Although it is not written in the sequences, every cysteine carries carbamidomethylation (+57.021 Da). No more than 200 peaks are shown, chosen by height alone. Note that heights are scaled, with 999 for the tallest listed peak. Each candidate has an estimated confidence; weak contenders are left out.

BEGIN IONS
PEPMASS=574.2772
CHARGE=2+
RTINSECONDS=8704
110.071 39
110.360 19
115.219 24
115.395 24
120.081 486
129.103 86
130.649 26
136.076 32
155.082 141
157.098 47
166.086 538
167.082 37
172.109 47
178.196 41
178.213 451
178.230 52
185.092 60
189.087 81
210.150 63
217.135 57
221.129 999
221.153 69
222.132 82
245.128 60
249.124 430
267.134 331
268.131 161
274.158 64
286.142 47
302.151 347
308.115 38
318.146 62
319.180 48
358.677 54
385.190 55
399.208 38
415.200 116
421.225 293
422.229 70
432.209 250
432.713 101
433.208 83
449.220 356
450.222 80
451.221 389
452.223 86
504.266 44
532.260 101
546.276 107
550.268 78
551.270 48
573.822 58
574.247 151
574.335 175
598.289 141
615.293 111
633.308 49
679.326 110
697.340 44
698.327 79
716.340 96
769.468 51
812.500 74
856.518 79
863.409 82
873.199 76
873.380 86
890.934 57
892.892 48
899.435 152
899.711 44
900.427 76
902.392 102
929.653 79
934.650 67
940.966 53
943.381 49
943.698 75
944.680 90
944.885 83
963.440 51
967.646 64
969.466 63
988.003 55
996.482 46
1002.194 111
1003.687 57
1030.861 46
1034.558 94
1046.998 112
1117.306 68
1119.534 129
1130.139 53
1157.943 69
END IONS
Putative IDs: {"TFPGFFPSTF": "firm"}
Elemental formula: C59H74N10O14; Monoisotopic mass: 1146.5386 Da; Share of listed intensity explained: 49%; Backbone bonds with an ion: 5 of 9; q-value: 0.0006; Neutral mass: 1146.540 Da; Order not shown by the fragments: T1-F2, P3-F5, P7-S8
Marked peaks: 166.086: y1 | 267.134: y2 | 451.221: y4 | 598.289: y5 | 899.435: y8 | 249.124: b2 | 550.268: b5 | 697.340: b6 | 433.208: y4-H2O | 385.190: b4-H2O | 532.260: b5-H2O | 679.326: b6-H2O | 863.409: b8-H2O | 221.129: a2 | 268.131: internal-PST-H2O | 286.142: internal-PST | 302.151: internal-FPG | 449.220: internal-FPGF | 546.276: internal-PGFFP | 633.308: internal-PGFFPS | 120.081: F immonium | 222.132: a2+i | 450.222: internal-FPGF+i | 452.223: y4+i | 551.270: b5+i

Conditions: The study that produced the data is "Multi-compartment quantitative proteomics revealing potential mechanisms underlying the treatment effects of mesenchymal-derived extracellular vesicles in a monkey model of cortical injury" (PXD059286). The biological material was derived from Macaca mulatta. Sample details: material: depleted plasma; health: cortical injury of primary motor cortex; time: 14 days after injury (before second infusion). The proteins were cleaved with trypsin. Note that the data were acquired on Orbitrap Fusion Lumos with HCD fragmentation.